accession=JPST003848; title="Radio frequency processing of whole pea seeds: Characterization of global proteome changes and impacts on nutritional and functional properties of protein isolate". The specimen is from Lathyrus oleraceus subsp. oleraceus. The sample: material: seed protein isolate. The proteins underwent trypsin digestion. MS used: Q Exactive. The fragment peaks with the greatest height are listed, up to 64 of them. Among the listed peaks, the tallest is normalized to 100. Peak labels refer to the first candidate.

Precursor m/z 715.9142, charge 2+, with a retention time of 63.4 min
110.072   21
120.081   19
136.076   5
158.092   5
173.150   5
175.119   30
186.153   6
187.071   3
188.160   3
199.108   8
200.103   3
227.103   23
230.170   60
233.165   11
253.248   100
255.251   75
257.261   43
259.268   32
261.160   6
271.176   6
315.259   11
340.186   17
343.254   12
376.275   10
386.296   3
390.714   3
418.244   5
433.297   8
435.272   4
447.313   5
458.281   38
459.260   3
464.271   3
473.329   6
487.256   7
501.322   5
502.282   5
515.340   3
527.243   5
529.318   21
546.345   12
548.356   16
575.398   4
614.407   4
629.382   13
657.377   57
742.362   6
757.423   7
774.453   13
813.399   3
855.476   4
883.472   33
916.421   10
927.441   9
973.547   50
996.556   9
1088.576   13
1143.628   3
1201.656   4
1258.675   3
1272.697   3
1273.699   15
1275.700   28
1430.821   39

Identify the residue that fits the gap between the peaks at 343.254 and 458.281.
Taking the difference yields 115.027, in agreement with aspartate (D), residue mass 115.027.

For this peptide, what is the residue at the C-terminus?
It is arginine (R).

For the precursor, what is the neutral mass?
By the relation M = (m/z − 1.00728) × 2, M is 1429.814 Da.

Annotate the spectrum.
y1 +R (175.119), y3 +FI (435.272), y4 +L (548.356), y6 +PE (774.453), y8 +AQ (973.547), y9 +D (1088.576), b1 +(+229.16)-L (343.254), b2 +D (458.281), b3 +A (529.318), b4 +Q (657.377), b6 +PE (883.472), b7 +L (996.556), b8 +F (1143.628), y1-NH3 (158.092), y2-NH3 (271.176), y3-NH3 (418.244), y6-NH3 (757.423), a1 (315.259), a3 (501.322), a4 (629.382), a6 (855.476), prec (1430.821), internal-PEL (340.186), internal-PELF (487.256), immonium F (120.081), tag ion (230.170)

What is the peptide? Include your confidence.
(+229.16)-LDAQPELFIR
Confidence: secure, 99%
Runners-up: none

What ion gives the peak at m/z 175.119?
m/z 175.119 = y1; the last residue (R), charge 1+.

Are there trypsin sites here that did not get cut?
No, none.

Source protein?
Heat shock protein 83 (KIW84_033455, A0A9D4Y1D3, Pisum sativum), residues 57 to 66.